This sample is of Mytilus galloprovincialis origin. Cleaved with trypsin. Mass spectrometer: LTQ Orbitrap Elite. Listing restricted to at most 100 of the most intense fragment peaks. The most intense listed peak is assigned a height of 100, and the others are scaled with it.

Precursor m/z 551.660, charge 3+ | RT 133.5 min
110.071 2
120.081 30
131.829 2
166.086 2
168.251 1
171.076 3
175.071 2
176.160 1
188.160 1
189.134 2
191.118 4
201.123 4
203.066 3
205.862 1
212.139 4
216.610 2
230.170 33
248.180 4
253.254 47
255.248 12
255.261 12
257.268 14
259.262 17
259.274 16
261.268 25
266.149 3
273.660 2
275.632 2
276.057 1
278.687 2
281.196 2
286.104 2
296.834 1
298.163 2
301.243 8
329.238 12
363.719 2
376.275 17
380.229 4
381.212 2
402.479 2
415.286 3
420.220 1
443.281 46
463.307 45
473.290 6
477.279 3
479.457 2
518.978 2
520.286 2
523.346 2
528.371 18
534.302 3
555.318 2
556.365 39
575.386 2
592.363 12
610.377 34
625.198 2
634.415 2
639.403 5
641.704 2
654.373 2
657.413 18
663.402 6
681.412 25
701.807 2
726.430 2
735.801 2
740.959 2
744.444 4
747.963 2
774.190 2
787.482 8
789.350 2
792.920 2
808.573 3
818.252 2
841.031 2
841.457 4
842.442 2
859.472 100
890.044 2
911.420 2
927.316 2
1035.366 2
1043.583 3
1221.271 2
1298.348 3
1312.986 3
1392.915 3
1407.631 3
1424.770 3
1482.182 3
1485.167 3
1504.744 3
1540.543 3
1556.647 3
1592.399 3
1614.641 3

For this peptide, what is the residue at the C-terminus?
K, that is, lysine.

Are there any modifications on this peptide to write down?
Yes, the peptide carries a TMT 6/10/11-plex tag on the N-terminus and a TMT 6/10/11-plex tag on K11.

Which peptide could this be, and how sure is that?
[TMT6plex]-VNLTSDIAFSK[TMT6plex]
P(correct): 0.99

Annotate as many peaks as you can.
{"120.081": "imm F", "175.071": "internal SD-CO", "203.066": "internal SD", "230.170": "tag ion", "301.243": "a1", "329.238": "b1", "376.275": "y1", "415.286": "a2", "443.281": "b2", "463.307": "y2", "528.371": "a3", "556.365": "b3", "592.363": "y3-H2O", "610.377": "y3", "639.403": "b4-H2O", "657.413": "b4", "663.402": "y4-H2O", "681.412": "y4", "726.430": "b5-H2O", "744.444": "b5", "841.457": "b6-H2O", "842.442": "b6-NH3", "859.472": "b6"}

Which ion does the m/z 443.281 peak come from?
Peak at m/z 443.281, assigned b2: the first 2 residues (VN), charge 1+.

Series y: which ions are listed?
y1, y2, y3 and y4.

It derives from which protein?
Large ribosomal subunit protein eL22 (MGAL_10B090182, A0A8B6F9E7), residues 75 to 85.

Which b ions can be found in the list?
b1, b2, b3, b4, b5 and b6.